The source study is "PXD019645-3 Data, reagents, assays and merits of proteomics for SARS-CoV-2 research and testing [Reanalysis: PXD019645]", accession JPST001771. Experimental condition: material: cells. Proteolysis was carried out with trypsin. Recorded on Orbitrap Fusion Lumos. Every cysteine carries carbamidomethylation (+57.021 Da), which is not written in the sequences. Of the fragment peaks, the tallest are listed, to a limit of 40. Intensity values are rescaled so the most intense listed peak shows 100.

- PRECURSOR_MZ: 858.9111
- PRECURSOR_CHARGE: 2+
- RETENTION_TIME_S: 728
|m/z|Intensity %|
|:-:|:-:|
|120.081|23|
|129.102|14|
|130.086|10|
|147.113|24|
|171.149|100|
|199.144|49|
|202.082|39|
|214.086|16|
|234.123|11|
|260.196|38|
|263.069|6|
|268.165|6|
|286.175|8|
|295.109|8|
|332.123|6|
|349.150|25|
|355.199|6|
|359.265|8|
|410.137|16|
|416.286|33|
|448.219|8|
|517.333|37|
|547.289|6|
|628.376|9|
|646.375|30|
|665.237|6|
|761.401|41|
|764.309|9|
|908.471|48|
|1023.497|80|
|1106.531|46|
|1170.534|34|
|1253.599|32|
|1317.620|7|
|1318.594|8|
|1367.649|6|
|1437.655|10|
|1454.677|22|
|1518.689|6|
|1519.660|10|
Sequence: VVSNFM[Oxidation]DFDETGVLK
Chance of being right: 0.99
PTMs: oxidation on M6
Precursor mass error: +0.0 ppm
Explained intensity: 89%
Bond coverage: 12 of 14
Residues whose order the peaks leave open: N4-F5
Explained peaks:
| m/z | ion |
|---|---|
| 171.149 | a2 |
| 1023.497 | y9 |
| 199.144 | b2 |
| 908.471 | y8 |
| 1106.531 | y10-CH4SO |
| 761.401 | y7 |
| 202.082 | int. SN |
| 260.196 | y2 |
| 517.333 | y5 |
| 1170.534 | y10 |
| 416.286 | y4 |
| 1253.599 | y11-CH4SO |
| 646.375 | y6 |
| 349.150 | int. SNF |
| 147.113 | y1 |
| 120.081 | F immonium |
| 1454.677 | y13-CH4SO |
| 410.137 | int. FM[Oxidation]D |
| 129.102 | y1-H2O |
| 130.086 | y1-NH3 |
| 286.175 | b3 |
| 295.109 | int. FM[Oxidation] |
| 448.219 | int. VSNF |
| 359.265 | y3 |
| 1367.649 | y12-CH4SO |
| 547.289 | b5 |
| 268.165 | b3-H2O |
| 263.069 | int. M[Oxidation]D |